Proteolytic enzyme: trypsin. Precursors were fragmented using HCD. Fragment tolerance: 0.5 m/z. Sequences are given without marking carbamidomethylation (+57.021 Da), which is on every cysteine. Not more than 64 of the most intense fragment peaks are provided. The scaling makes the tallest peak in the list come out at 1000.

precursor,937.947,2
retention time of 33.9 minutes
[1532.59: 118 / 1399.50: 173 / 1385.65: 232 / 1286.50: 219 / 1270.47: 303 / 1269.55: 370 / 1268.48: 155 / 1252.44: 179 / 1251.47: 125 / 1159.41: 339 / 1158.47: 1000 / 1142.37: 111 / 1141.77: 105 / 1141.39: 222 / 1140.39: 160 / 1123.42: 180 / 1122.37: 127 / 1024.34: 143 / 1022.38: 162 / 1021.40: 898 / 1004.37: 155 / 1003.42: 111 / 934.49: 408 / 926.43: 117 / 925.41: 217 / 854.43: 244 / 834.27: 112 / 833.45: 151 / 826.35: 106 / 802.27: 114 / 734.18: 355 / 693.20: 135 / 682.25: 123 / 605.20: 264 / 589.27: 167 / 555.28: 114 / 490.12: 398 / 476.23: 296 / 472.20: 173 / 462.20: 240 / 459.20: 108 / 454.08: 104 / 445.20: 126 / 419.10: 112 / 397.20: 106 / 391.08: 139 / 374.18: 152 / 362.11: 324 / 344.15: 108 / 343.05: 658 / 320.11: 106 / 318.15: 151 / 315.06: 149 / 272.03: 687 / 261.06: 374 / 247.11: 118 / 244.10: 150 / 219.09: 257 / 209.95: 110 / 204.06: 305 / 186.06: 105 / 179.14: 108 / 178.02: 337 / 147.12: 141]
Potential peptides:
1) GDVAFVQHSTVEENTGGK: secure, 99%
Chemical formula: C79H123N23O30; Matched intensity: 72%
What each peak is:
[1532.59: 118 (y14) / 1399.50: 173 (b13) / 1385.65: 232 (y13) / 1286.50: 219 (y12) / 1270.47: 303 (none) / 1269.55: 370 (none) / 1268.48: 155 (y12-H2O) / 1252.44: 179 (b12-H2O) / 1251.47: 125 (none) / 1159.41: 339 (y11 isotope) / 1158.47: 1000 (y11) / 1142.37: 111 (none) / 1141.77: 105 (none) / 1141.39: 222 (b11 or y11-NH3) / 1140.39: 160 (y11-H2O) / 1123.42: 180 (b11-H2O) / 1122.37: 127 (none) / 1024.34: 143 (b10-H2O) / 1022.38: 162 (y10 isotope) / 1021.40: 898 (y10) / 1004.37: 155 (y10-NH3) / 1003.42: 111 (y10-H2O) / 934.49: 408 (y9) / 926.43: 117 (none) / 925.41: 217 (none) / 854.43: 244 (b8) / 834.27: 112 (none) / 833.45: 151 (y8) / 826.35: 106 (a8) / 802.27: 114 (y15++) / 734.18: 355 (y7) / 693.20: 135 (y13++) / 682.25: 123 (none) / 605.20: 264 (y6) / 589.27: 167 (b6) / 555.28: 114 (none) / 490.12: 398 (b5) / 476.23: 296 (y5) / 472.20: 173 (b5-H2O) / 462.20: 240 (a5) / 459.20: 108 (none) / 454.08: 104 (none) / 445.20: 126 (none) / 419.10: 112 (none) / 397.20: 106 (none) / 391.08: 139 (none) / 374.18: 152 (none) / 362.11: 324 (y4) / 344.15: 108 (none) / 343.05: 658 (b4) / 320.11: 106 (none) / 318.15: 151 (none) / 315.06: 149 (a4) / 272.03: 687 (b3) / 261.06: 374 (y3) / 247.11: 118 (none) / 244.10: 150 (a3 or y3-NH3) / 219.09: 257 (none) / 209.95: 110 (none) / 204.06: 305 (y2) / 186.06: 105 (y2-H2O) / 179.14: 108 (none) / 178.02: 337 (none) / 147.12: 141 (y1)]